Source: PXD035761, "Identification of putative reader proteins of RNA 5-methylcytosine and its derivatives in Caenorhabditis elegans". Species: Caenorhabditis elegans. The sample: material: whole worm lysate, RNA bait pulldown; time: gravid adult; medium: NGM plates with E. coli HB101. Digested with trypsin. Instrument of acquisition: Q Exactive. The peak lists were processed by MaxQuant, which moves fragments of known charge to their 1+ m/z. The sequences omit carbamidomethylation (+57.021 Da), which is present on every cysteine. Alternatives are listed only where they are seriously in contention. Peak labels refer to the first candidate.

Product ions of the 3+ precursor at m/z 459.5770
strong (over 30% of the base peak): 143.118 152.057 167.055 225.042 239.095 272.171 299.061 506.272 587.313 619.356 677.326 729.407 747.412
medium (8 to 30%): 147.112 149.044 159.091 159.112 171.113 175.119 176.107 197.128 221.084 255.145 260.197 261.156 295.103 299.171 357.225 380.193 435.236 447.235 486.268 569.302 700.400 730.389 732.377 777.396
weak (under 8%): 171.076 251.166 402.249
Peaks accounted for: b5+ 587.313 | y5+ 677.326 | b4+ 486.268 | y1+ 147.112 | y3+ 447.235 | b3+ 357.225 | b5-H2O+ 569.302 | imm W 159.091 | y2+ 261.156 | b6+ 700.400
Sequence: RTVETLTEWNK
Confidence: 0.99
Calculated mass: 1375.7096 Da; Share of listed intensity explained: 19%; Bonds covered: 7 of 10; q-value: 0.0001; Measured neutral mass: 1375.709 Da